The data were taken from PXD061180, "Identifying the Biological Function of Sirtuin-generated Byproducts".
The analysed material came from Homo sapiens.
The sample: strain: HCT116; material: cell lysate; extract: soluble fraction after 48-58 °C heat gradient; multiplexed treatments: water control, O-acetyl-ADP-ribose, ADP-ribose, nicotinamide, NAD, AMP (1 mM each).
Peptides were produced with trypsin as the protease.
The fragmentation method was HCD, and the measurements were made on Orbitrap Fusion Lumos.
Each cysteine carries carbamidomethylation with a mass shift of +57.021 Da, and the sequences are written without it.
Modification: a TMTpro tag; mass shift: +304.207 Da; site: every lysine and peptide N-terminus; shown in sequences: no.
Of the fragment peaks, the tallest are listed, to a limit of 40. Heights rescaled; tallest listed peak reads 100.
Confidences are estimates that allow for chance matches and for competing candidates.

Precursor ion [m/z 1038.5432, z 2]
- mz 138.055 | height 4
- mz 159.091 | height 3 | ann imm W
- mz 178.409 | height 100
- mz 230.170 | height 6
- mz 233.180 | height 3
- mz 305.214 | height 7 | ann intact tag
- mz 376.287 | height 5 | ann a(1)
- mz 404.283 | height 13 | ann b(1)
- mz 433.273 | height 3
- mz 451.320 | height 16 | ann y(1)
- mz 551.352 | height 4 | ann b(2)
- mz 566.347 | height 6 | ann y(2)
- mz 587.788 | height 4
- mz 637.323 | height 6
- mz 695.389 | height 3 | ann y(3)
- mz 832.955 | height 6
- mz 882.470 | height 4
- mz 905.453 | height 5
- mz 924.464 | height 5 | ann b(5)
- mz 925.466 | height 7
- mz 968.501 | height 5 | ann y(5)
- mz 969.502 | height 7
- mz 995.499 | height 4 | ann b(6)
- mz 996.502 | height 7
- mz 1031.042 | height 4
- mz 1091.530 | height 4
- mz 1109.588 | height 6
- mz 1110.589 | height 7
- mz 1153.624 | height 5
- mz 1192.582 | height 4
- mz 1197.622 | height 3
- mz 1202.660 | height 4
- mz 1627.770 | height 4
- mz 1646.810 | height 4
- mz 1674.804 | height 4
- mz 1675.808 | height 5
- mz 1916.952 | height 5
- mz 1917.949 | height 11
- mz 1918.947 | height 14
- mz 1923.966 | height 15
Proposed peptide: VFEEDALSWEDK
Confidence: 99%
Modifications: only the fixed ones; Calculated mass: 2075.0708 Da; Intensity explained: 21%; Backbone bonds with an ion: 8 of 11